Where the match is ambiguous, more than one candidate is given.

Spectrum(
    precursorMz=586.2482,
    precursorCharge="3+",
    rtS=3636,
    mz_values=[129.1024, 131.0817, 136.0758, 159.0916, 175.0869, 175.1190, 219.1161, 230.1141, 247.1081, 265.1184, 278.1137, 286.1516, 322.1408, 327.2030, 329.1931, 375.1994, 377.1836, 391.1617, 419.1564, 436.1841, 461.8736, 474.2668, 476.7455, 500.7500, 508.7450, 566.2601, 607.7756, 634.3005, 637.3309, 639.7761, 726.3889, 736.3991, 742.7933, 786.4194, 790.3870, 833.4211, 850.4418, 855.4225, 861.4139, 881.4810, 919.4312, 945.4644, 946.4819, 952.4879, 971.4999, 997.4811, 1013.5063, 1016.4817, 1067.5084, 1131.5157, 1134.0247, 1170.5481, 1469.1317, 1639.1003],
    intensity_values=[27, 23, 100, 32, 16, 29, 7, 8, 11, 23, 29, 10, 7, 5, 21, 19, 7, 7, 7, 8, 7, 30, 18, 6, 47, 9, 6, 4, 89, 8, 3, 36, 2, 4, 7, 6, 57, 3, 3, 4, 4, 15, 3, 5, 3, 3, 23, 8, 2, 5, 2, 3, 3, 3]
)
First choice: EYWM[+15.9949]DPEGEM[+15.9949]KPGR (confidence 0.99)
Modifications: oxidation on M4 and oxidation on M10
Formula: C75H109N19O26S2
Monoisotopic mass: 1755.7233 Da
Bonds covered: 7 of 13
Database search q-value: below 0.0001
From protein: Activated RNA polymerase II transcriptional coactivator p15 (SUB1, P53999)
Position in protein: 87-100
Stretches of unproven order: E1-W3, G8-K11, P12-G13
Peaks accounted for:
- immonium Y, 136.0758
- immonium W, 159.0916
- y1, 175.1190
- a2, 265.1184
- y3, 329.1931
- y9-CH4SO++, 476.7455
- y9++, 508.7450
- y10++, 566.2601
- y11-CH4SO++, 607.7756
- y11++, 639.7761
- y7-CH4SO, 726.3889
- y7, 790.3870
- y8, 919.4312
- y9-CH4SO, 952.4879
- y9, 1016.4817
- y10-CH4SO, 1067.5084
- y10, 1131.5157

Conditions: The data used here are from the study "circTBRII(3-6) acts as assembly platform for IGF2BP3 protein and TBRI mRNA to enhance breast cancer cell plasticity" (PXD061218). This sample is of Homo sapiens origin. Experimental condition: strain: MDA-MB-231; material: cell lysate; extract: RNA pull-down with biotinylated antisense probe, on-bead tryptic digest. The peptides result from digestion with trypsin. Spectra were acquired by HCD fragmentation; the instrument was Orbitrap Exploris 480.